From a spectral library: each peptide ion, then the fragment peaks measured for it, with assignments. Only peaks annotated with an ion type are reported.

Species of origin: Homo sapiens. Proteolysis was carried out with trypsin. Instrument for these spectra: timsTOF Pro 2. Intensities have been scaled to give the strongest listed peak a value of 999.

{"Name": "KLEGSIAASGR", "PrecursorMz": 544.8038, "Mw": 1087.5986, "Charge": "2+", "data": [[329.18, 75, "int GSIA"], [461.24, 98, "y5"], [536.29, 120, "p-NH3²⁺"], [661.36, 140, "y7"], [718.37, 705, "y8"], [830.41, 68, "y9-NH3"], [847.42, 999, "y9"], [960.50, 831, "y10"]]}
Estimated confidence: high, 99%

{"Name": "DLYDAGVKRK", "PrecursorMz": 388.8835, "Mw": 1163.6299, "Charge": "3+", "data": [[587.40, 564, "y5"], [658.44, 817, "y6"], [773.47, 999, "y7"], [936.53, 972, "y8"]]}
Estimated confidence: high, 99%